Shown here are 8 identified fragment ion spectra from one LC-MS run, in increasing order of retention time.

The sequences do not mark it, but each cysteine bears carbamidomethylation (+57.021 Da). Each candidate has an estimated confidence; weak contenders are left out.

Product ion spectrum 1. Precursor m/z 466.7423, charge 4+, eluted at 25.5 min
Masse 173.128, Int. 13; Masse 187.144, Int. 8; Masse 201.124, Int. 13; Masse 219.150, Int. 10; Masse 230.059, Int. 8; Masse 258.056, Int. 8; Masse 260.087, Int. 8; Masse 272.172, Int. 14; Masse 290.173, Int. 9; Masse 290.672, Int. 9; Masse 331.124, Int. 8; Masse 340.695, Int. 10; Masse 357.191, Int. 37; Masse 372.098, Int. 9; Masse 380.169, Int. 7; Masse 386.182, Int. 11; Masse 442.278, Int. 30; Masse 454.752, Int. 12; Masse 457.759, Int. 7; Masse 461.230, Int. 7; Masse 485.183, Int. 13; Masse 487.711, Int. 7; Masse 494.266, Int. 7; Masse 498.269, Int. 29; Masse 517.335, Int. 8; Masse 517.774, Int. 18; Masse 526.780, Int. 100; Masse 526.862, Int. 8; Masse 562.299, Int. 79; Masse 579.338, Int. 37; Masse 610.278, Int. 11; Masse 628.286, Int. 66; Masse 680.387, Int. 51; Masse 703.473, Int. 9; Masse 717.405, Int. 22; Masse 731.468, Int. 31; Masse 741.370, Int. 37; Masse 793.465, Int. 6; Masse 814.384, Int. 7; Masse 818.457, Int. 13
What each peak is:
* 272.172 = y_2
* 442.278 = y_4
* 579.338 = y_5
* 290.173 = y_5++
* 680.387 = y_6
* 340.695 = y_6++
* 793.465 = y_7
* 454.752 = y_8++
* 498.269 = y_9++
* 526.780 = y_10++
* 562.299 = y_11++
* 386.182 = b_3
* 628.286 = b_6
* 741.370 = b_7
* 517.774 = y_10-H2O++
* 610.278 = b_6-H2O
* 260.087 = int GSD
* 331.124 = int AGSD
* 380.169 = int HQGG
Possible peptides:
* TFHQGGIAGSDITHGLPR | very strong
Calculated mass: 1862.9387 Da | Organism: Ferrimicrobium acidiphilum | Observed mass: 1862.940 Da

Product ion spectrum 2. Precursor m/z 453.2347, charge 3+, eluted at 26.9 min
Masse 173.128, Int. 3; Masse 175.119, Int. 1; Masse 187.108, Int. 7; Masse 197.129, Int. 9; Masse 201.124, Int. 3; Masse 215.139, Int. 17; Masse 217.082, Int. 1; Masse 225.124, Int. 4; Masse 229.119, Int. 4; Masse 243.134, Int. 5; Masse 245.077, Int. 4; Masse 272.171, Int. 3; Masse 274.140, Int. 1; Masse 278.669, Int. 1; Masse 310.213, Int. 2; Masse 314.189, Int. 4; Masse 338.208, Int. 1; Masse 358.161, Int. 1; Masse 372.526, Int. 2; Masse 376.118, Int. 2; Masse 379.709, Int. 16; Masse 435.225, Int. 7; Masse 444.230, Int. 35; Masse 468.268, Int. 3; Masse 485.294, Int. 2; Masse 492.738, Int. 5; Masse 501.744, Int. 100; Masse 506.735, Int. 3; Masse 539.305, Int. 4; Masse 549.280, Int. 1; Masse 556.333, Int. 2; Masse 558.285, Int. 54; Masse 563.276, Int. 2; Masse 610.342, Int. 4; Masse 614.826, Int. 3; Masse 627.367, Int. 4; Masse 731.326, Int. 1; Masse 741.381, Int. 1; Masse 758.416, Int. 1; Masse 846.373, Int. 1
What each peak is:
* 175.119 = y_1
* 272.171 = y_2
* 485.294 = y_4
* 556.333 = y_5
* 278.669 = y_5++
* 627.367 = y_6
* 314.189 = y_6++
* 758.416 = y_7
* 379.709 = y_7++
* 444.230 = y_8++
* 501.744 = y_9++
* 558.285 = y_10++
* 372.526 = y_10+++
* 614.826 = y_11++
* 243.134 = b_2
* 731.326 = b_6
* 468.268 = y_4-NH3
* 539.305 = y_5-NH3
* 610.342 = y_6-NH3
* 741.381 = y_7-NH3
* 435.225 = y_8-H2O++
* 492.738 = y_9-H2O++
* 549.280 = y_10-H2O++
* 225.124 = b_2-H2O
* 338.208 = b_3-H2O
* 215.139 = a_2
* 201.124 = int ID-CO
* 217.082 = int DE-CO
* 229.119 = int ID
* 245.077 = int DE
* 358.161 = int IDE
* 376.118 = int DEM
Possible peptides:
* ELIDEMAAGRPR | very strong
Calculated mass: 1356.6820 Da | Organism: Ferrimicrobium acidiphilum | Observed mass: 1356.682 Da

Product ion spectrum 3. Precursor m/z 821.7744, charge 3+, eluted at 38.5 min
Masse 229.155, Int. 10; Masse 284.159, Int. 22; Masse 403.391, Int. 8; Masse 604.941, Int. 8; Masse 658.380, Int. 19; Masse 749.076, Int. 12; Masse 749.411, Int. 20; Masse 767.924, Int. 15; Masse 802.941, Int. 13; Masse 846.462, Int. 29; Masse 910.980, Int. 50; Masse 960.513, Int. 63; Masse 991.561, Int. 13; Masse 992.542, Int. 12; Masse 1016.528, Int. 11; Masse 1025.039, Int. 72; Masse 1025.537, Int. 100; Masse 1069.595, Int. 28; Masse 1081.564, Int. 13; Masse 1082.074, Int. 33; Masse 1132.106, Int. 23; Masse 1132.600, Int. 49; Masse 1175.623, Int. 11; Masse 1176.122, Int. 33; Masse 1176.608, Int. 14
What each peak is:
* 1069.595 = y_11
* 802.941 = y_16++
* 846.462 = y_17++
* 910.980 = y_18++
* 960.513 = y_19++
* 1025.039 = y_20++
* 1081.564 = y_21++
* 1132.106 = y_22++
* 1175.623 = y_23++
* 1016.528 = y_20-NH3++
* 284.159 = b_3-H2O
* 1025.537 = b_10-H2O
* 1082.074 = y_21++ 13C
* 1132.600 = y_22++ 13C
Possible peptides:
* ISTLEVESALVDHPSVAEAAVIGR | strong
Calculated mass: 2462.3017 Da | Organism: Ferrimicrobium acidiphilum | Observed mass: 2462.301 Da

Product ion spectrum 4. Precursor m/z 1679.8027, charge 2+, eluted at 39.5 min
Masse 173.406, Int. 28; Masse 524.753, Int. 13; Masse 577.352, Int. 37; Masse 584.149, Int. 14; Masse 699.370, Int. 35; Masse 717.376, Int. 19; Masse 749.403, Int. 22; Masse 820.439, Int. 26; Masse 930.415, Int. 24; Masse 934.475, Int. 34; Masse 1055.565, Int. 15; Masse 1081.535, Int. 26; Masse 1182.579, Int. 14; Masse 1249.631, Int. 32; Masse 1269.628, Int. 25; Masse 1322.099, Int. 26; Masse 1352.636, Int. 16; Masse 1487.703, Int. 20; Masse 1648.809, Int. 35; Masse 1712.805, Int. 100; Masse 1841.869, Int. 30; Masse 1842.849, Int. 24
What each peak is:
* 577.352 = y_5
* 749.403 = y_7
* 820.439 = y_8
* 934.475 = y_9
* 1081.535 = y_10
* 1182.579 = y_11
* 1269.628 = y_12
* 1487.703 = y_14
* 1712.805 = y_16
* 1841.869 = y_17
* 717.376 = b_8
* 1055.565 = b_12
* 1648.809 = y_16-CH4SO
* 699.370 = b_8-H2O
Possible peptides:
* SLITSGASPAAVTTMEEPQAM[+15.9949]STFNAGDAAFLR | strong
Calculated mass: 3357.5857 Da | Organism: Ferrimicrobium acidiphilum | Observed mass: 3357.591 Da

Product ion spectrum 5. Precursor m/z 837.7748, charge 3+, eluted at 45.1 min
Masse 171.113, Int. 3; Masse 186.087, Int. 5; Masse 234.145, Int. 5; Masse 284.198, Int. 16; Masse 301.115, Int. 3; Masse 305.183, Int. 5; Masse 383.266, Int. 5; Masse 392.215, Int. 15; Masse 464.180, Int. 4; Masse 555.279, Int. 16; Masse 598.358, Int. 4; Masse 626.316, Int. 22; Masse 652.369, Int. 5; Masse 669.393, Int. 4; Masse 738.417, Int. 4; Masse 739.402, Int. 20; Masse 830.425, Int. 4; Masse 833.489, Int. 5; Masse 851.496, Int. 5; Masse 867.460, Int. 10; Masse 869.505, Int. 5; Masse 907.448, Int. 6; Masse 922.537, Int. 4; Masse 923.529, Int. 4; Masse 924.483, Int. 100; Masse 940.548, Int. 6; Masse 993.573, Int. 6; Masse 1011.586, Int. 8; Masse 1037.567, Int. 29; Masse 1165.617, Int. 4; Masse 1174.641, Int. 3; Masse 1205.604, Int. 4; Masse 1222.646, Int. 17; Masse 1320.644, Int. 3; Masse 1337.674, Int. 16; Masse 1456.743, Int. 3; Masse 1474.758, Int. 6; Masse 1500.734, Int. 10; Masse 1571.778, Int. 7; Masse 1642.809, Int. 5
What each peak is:
* 234.145 = y_2
* 305.183 = y_3
* 392.215 = y_4
* 555.279 = y_5
* 626.316 = y_6
* 739.402 = y_7
* 867.460 = y_8
* 924.483 = y_9
* 1037.567 = y_10
* 1165.617 = y_11
* 1222.646 = y_12
* 1337.674 = y_13
* 1500.734 = y_14
* 1571.778 = y_15
* 1642.809 = y_16
* 171.113 = b_2
* 284.198 = b_3
* 383.266 = b_4
* 598.358 = b_6
* 669.393 = b_7
* 869.505 = b_9
* 940.548 = b_10
* 1011.586 = b_11
* 1174.641 = b_12
* 1474.758 = b_15
* 907.448 = y_9-NH3
* 1320.644 = y_13-NH3
* 652.369 = b_7-NH3
* 738.417 = b_8-H2O
* 851.496 = b_9-H2O
* 922.537 = b_10-H2O
* 923.529 = b_10-NH3
* 993.573 = b_11-H2O
* 1456.743 = b_15-H2O
* 186.087 = int GQ
* 301.115 = int DGQ
* 464.180 = int YDGQ
Possible peptides:
* GLIVNTASIAAYDGQIGQLAYSASK | very strong
Calculated mass: 2510.3017 Da | Organism: Ferrimicrobium acidiphilum | Observed mass: 2510.303 Da

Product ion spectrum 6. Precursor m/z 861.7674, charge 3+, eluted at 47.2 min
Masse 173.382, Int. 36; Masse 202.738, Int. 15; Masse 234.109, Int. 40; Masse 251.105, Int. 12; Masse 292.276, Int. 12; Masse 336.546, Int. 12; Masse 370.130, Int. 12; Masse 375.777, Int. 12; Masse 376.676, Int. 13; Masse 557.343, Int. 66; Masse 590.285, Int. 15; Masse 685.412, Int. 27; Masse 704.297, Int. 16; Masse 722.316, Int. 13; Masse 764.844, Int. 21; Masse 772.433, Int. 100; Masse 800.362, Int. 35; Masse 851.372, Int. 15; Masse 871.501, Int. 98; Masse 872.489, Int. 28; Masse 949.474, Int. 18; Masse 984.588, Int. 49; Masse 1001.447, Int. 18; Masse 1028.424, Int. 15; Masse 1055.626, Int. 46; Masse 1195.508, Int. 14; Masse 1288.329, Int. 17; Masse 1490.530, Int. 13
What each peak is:
* 557.343 = y_5
* 685.412 = y_6
* 772.433 = y_7
* 871.501 = y_8
* 984.588 = y_9
* 1055.626 = y_10
* 949.474 = b_9
* 251.105 = int YS
Possible peptides:
* LTNLGYSEAYCQQALVSQPTLAR | strong
Calculated mass: 2582.2799 Da | Organism: Ferrimicrobium acidiphilum | Observed mass: 2582.280 Da

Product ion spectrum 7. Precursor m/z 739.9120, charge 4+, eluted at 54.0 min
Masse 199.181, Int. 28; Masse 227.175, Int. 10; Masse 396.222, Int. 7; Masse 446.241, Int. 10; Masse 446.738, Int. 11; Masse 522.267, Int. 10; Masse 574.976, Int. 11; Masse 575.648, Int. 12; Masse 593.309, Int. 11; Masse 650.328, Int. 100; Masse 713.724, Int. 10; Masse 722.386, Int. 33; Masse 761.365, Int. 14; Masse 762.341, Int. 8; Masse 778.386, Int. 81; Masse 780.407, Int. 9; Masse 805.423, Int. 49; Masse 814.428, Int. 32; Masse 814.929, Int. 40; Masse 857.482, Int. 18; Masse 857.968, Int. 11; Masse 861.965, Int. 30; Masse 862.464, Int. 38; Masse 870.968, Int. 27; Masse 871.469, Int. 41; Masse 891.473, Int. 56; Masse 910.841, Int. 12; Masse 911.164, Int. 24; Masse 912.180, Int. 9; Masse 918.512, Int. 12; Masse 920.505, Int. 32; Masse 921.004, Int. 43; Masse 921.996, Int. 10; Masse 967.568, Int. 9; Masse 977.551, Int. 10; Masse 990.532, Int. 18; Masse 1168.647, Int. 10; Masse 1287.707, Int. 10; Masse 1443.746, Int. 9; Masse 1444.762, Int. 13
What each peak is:
* 522.267 = y_4
* 593.309 = y_5
* 650.328 = y_6
* 778.386 = y_7
* 891.473 = y_8
* 446.241 = y_8++
* 990.532 = y_9
* 1287.707 = y_12
* 910.841 = y_27+++
* 227.175 = b_2
* 761.365 = y_7-NH3
* 918.512 = b_19-H2O++
* 199.181 = a_2
* 396.222 = int PGAGI
Possible peptides:
* ILPGAGIAAVIAHLEQDPSLVIQGAEAFR | strong
Calculated mass: 2955.6182 Da | Organism: Ferrimicrobium acidiphilum | Observed mass: 2955.619 Da

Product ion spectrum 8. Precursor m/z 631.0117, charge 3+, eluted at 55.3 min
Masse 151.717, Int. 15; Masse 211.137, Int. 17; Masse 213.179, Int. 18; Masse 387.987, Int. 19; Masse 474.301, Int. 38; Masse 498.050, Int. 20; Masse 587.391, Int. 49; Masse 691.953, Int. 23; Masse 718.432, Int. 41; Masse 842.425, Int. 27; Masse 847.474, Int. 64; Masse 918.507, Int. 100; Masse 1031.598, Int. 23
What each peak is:
* 474.301 = y_4
* 587.391 = y_5
* 718.432 = y_6
* 847.474 = y_7
* 918.507 = y_8
* 1031.598 = y_9
* 842.425 = b_9-H2O
Possible peptides:
* STAETSVAIIAEMISVLR | strong
Calculated mass: 1890.0132 Da | Organism: Ferrimicrobium acidiphilum | Observed mass: 1890.013 Da

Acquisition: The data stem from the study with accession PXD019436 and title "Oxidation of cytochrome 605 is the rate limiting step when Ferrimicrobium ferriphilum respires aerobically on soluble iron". Biological source: Ferrimicrobium acidiphilum DSM 19497. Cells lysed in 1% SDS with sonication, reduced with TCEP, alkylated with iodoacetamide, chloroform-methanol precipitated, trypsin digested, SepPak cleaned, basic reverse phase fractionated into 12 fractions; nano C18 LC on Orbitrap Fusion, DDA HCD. Conditions of this sample: strain: DSM 19497; material: cells. The proteins underwent trypsin digestion. Mass spectrometer Orbitrap Fusion, fragmentation HCD.